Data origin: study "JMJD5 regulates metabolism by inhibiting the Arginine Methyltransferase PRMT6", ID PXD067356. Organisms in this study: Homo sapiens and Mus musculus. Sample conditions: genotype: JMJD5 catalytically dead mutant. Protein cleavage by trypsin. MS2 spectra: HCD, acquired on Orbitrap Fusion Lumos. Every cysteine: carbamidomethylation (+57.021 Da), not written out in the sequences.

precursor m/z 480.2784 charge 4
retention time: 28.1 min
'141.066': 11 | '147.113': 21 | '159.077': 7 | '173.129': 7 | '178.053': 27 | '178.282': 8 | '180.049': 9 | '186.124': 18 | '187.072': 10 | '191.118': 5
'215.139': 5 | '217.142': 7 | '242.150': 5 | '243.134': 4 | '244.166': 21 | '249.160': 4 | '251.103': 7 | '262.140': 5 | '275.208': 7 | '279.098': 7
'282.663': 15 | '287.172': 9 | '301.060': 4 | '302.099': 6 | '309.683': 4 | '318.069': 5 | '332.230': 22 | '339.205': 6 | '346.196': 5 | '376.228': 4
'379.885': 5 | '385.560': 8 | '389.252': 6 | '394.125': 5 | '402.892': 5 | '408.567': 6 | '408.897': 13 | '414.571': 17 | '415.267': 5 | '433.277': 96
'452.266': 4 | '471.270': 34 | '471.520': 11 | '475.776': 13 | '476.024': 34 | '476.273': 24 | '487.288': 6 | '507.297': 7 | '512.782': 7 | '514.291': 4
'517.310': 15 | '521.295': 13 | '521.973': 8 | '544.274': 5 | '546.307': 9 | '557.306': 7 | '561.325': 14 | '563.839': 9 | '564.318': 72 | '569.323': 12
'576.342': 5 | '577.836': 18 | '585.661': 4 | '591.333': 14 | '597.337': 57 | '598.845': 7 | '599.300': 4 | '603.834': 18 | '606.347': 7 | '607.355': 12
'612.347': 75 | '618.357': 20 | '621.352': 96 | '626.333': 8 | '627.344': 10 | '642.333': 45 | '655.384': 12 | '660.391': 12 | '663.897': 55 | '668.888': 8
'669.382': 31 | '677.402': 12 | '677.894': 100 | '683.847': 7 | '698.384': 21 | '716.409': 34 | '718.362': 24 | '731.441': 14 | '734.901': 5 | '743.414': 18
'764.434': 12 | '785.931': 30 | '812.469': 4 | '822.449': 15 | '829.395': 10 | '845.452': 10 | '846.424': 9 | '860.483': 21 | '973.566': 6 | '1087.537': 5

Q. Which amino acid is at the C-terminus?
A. It is lysine (K).

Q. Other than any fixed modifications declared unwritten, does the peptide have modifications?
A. No, none to report.

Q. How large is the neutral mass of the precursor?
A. The calculation (m/z − 1.00728) × 4 returns 1917.084 Da.

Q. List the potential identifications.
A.
1) KPESRRSSLLSLMTGKK, 0.99

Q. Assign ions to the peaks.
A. y1 at 147.113 | y2 at 275.208 | y3 at 332.230 | y4 at 433.277 | y4^2 at 217.142 | y5 at 564.318 | y5^2 at 282.663 | y6 at 677.402 | y6^2 at 339.205 | y7 at 764.434 | y14^3 at 521.973 | y16^3 at 597.337 | b9^2 at 521.295 | b10^2 at 577.836 | b10^3 at 385.560 | b11^2 at 621.352 | b11^3 at 414.571 | b12^2 at 677.894 | b12^3 at 452.266 | b13^2 at 743.414 | b15^2 at 822.449 | b16^3 at 591.333 | y4-H2O at 415.267 | y5-H2O at 546.307 | y9-NH3^2 at 487.288 | b9-NH3^2 at 512.782 | b10-NH3^2 at 569.323 | b11-H2O^2 at 612.347 | b12-H2O^2 at 668.888 | b12-NH3^2 at 669.382 | b13-NH3^2 at 734.901 | prec-H2O^4 at 475.776 | prec-NH3^4 at 476.024 | internal TG-H2O at 141.066 | internal TG at 159.077 | internal GK at 186.124 | internal TGK at 287.172 | prec-NH3^4 M+1 at 476.273
Likely interfering peptide: ADDYIEITGAGGKK/3 at m/z 479.91, with b2 at 187.072 | b3 at 302.099 | y4 at 389.252 | y6 at 517.310 | y7 at 618.357 | y8 at 731.441 | y9 at 860.483 | y10 at 973.566